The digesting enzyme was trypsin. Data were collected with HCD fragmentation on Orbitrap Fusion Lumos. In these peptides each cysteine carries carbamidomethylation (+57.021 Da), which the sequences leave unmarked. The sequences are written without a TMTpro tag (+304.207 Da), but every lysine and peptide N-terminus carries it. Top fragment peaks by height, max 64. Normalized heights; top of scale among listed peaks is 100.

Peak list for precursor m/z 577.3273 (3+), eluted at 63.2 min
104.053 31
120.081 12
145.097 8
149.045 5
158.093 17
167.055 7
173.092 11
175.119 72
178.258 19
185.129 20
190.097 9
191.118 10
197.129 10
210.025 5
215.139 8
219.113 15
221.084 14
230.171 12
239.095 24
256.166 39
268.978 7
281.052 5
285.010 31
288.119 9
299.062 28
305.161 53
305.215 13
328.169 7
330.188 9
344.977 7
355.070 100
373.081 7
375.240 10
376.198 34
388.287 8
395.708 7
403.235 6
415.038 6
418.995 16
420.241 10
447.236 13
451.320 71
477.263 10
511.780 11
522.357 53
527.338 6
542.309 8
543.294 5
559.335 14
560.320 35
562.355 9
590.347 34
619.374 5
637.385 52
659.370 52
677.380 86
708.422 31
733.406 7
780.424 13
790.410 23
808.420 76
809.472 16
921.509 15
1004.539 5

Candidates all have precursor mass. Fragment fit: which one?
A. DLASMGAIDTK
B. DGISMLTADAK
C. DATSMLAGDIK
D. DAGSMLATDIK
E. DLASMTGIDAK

The answer is B. The matched b and y ions number 2 for A, 11 for B, 2 for C, 2 for D and 4 for E.

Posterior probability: 0.99
Peak assignments: imm. M (104.05), internal TA-CO (145.10), internal TA (173.09), internal LT-H2O (197.13), internal LT (215.14), internal TAD (288.12), intact tag (305.22), b1 (420.24), y1 (451.32), b2 (477.26), y2 (522.36), a3 (562.36), b3 (590.35), y3-H2O (619.37), y3 (637.39), b4-H2O (659.37), b4 (677.38), y4 (708.42), a5 (780.42), b5-H2O (790.41), b5 (808.42), y5 (809.47), b6 (921.51), b7-H2O (1004.54)